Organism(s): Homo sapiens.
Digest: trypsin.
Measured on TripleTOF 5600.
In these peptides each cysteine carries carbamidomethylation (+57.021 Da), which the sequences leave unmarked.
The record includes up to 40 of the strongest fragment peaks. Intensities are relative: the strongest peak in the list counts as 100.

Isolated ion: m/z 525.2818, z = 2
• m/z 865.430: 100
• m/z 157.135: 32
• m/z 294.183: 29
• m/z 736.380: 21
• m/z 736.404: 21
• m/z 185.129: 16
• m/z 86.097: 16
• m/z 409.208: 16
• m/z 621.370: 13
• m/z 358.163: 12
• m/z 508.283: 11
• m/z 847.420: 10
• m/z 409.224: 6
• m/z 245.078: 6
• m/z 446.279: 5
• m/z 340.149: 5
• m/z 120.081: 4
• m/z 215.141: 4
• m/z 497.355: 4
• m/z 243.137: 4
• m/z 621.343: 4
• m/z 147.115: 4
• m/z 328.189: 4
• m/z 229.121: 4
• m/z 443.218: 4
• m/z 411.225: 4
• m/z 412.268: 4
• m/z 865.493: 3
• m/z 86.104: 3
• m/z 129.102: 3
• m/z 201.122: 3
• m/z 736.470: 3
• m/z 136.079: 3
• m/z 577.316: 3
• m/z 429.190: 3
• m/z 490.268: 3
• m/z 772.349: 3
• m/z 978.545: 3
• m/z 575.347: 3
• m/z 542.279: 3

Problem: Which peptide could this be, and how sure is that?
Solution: ALEDLVDFK [99%]

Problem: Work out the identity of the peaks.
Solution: Imm-L/I = 86.097 | Imm-F = 120.081 | y(1)-H2O = 129.102 | y(1) = 147.115 | a(2) = 157.135 | b(2) = 185.129 | int(ED) = 245.078 | y(2) = 294.183 | int(DLV) = 328.189 | int(LED-H2O) = 340.149 | int(LED) = 358.163 | y(3) = 409.208 | b(4) = 429.190 | y(4)-H2O = 490.268 | y(4) = 508.283 | b(5) = 542.279 | y(5) = 621.370 | y(6) = 736.380 | y(7)-H2O = 847.420 | y(7) = 865.430